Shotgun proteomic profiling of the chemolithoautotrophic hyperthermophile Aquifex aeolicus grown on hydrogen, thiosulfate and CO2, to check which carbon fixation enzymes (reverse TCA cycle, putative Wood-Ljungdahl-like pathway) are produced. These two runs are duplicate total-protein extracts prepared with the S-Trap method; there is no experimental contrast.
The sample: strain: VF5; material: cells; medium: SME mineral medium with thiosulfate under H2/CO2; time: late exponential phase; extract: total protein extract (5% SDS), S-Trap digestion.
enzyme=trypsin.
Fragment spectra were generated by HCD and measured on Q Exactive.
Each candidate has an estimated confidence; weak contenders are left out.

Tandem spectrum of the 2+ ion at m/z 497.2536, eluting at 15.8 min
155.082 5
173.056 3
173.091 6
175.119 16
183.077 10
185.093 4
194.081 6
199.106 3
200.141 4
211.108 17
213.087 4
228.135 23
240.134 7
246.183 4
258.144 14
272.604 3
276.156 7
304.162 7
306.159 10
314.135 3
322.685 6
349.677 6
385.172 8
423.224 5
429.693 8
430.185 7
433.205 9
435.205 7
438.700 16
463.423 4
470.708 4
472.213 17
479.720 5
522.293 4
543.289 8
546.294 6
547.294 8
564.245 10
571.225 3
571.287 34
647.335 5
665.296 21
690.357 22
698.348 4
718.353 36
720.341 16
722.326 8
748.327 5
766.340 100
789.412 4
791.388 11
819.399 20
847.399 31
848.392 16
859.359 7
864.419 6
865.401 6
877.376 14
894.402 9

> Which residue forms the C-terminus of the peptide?
K, that is, lysine.

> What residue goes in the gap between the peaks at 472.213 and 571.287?
The gap is 99.074, which matches valine (V), residue mass 99.068.

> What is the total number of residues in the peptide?
The peptide has 8 residues.

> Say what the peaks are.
{"y2": 276.156, "y3": 423.224, "y4": 522.293, "b4": 472.213, "b5": 571.287, "b6": 718.353, "b7": 847.399, "y2-H2O": 258.144, "y6-H2O": 690.357, "y7-H2O": 819.399, "a5": 543.289}

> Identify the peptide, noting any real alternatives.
{"REGEVFEK": "firm"}
Looks chimeric with: VQTTEEMR (2+), giving y1 175.119, b2 228.135, y2 306.159, y3 435.205, y4 564.245, y5 665.296, y6 766.340, y7 894.402